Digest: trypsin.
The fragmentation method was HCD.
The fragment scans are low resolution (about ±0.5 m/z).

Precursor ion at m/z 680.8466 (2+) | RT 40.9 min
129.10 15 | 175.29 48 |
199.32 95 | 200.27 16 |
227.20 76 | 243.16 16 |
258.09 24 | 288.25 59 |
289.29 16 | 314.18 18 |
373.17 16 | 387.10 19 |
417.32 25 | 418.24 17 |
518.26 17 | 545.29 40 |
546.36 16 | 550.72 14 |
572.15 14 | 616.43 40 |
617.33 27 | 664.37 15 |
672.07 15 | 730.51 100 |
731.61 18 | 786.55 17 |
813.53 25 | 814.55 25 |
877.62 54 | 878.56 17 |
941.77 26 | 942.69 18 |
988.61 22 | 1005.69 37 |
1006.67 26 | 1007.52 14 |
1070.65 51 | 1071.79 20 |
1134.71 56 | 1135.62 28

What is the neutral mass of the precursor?
1359.679 Da, from (m/z − 1.00728) × 2.

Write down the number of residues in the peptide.
Its length is 11 residues.

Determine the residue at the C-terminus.
Arginine, symbol R.

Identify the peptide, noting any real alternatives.
1. LLEQM(+15.99)NAQEIR, probability 99%

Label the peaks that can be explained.
y1: 175.29
a2: 199.32
b2: 227.20
y2: 288.25
y3: 417.32
y4: 545.29
y4 M+1: 546.36
y5: 616.43
p-H2O++: 672.07
y6: 730.51
y6 M+1: 731.61
y7: 877.62
y7 M+1: 878.56
y8-NH3: 988.61
y8: 1005.69
y8 M+1: 1006.67
y9: 1134.71
y9 M+1: 1135.62

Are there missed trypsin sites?
No, none.

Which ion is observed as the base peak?
That's y6 at m/z 730.51, in other words the last 6 residues (NAQEIR), charge 1+.